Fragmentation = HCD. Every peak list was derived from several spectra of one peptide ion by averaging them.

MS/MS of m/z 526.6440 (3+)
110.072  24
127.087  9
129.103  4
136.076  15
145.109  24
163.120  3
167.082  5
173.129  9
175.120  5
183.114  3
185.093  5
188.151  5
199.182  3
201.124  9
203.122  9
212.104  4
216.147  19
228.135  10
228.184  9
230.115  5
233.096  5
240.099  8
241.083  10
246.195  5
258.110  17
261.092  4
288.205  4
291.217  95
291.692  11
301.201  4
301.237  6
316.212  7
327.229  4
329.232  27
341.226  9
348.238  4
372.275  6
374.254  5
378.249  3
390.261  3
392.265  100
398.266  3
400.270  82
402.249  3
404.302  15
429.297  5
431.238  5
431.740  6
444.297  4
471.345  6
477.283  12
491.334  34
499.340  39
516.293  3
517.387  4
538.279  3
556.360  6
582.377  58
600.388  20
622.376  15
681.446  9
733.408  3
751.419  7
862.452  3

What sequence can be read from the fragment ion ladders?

Neutral mass 1576.910 Da (precursor m/z 526.6440, 3+).

For the y series, read from the C-terminus and start from water plus a proton (19.018):
y1 291.217: +272.199 = K(+144.10)
y2 392.265: +101.048 = T
y3 491.334: +99.069 = V
y4 622.376: +131.042 = M
y5 751.419: +129.043 = E
Gap between the last y ion and the whole peptide (MH+): 826.50 = an unresolved gap

With a proton (1.007) as the starting point, the b ladder from the N-terminus reads:
b1 216.147: +215.140 = A with the terminal +144.10
b2 329.232: +113.085 = L/I
b3 400.270: +71.038 = A
b4 499.340: +99.070 = V
b5 600.388: +101.048 = T

Across the two ladders, b 600.388 to the complement of y 751.419: 227.12 = a gap (could be L/I + N, or Q + V, in either order)

Result: [iTRAQ4plex]-ALAVT[gap 227.12]EMVTK[iTRAQ4plex], incomplete where a mass is shown. Mass does not tell L from I, so L stands for either.

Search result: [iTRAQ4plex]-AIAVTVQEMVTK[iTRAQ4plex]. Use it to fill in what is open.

- VQ: calculated 227.127, observed 227.12
Calculated mass 1576.910 Da; observed 1576.910 Da.

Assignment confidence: 99%
Matched peaks: 145.109 is tag ion | 173.129 is VT-CO internal | 183.114 is VT-H2O internal | 188.151 is a1+ | 201.124 is VT internal | 216.147 is b1+ | 228.135 is VQ internal | 230.115 is QE-CO internal | 233.096 is EM-CO internal | 240.099 is QE-H2O internal | 258.110 is QE internal | 261.092 is EM internal | 291.217 is y1+ | 301.237 is a2+ | 329.232 is b2+ | 372.275 is a3+ | 374.254 is y2-H2O+ | 392.265 is y2+ | 400.270 is b3+ | 431.238 is y6-H2O++ | 471.345 is a4+ | 491.334 is y3+ | 499.340 is b4+ | 582.377 is b5-H2O+ | 600.388 is b5+ | 622.376 is y4+ | 681.446 is b6-H2O+ | 733.408 is y5-H2O+ | 751.419 is y5+ | 862.452 is y6-NH3+